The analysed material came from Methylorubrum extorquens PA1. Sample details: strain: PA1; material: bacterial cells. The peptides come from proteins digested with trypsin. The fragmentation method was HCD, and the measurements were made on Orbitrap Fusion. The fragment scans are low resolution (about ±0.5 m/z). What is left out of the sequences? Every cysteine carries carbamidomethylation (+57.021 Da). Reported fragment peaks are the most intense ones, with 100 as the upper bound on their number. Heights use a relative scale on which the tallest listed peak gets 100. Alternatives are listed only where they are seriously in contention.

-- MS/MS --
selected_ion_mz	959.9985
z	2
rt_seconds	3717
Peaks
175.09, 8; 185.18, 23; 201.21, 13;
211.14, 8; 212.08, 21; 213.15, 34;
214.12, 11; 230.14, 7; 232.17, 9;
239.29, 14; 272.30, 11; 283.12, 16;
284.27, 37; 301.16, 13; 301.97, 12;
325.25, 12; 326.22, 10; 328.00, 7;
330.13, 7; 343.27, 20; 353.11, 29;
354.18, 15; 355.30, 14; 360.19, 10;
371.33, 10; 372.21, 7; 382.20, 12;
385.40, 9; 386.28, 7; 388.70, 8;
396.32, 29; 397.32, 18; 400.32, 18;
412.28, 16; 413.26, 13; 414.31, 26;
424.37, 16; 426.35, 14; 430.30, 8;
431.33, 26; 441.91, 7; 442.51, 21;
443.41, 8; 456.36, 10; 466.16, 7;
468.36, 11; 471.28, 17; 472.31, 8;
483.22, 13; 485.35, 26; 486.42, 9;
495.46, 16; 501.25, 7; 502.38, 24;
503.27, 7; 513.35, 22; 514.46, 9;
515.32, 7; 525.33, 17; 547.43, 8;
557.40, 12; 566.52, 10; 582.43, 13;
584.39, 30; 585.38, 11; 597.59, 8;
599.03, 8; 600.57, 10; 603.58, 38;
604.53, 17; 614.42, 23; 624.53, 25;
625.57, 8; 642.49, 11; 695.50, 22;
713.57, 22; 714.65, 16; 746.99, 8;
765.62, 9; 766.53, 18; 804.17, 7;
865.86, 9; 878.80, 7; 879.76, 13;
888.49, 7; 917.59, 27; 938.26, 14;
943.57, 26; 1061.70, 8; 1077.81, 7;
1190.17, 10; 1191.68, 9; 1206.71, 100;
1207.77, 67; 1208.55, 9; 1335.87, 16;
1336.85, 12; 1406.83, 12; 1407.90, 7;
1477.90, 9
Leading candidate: LVASAAAEPTELYTAAQGR (confidence 99%)
Modified residues: none
Chemical formula: C83H135N23O29
Calculated monoisotopic mass: 1917.9796 Da
Precursor error: +1.5 ppm
Intensity explained: 45%
Fragment ions: 175.09 y(1)+ | 185.18 a(2)+ | 213.15 b(2)+ | 232.17 y(2)+ | 284.27 b(3)+ | 343.27 y(3)-NH3+ or a(4)+ | 360.19 y(3)+ | 371.33 b(4)+ | 414.31 a(5)+ or y(4)-NH3+ | 424.37 b(5)-H2O+ | 431.33 y(4)+ | 485.35 a(6)+ or y(5)-NH3+ | 495.46 b(6)-H2O+ | 502.38 y(5)+ | 503.27 y(5)+ iso1 | 513.35 b(6)+ | 514.46 b(6)+ iso1 | 584.39 b(7)+ | 603.58 y(6)+ | 604.53 y(6)+ iso1 | 695.50 b(8)-H2O+ | 713.57 b(8)+ | 766.53 y(7)+ | 1206.71 y(11)+ | 1207.77 y(11)+ iso1 | 1335.87 y(12)+ | 1336.85 y(12)+ iso1 | 1406.83 y(13)+ | 1407.90 y(13)+ iso1 | 1477.90 y(14)+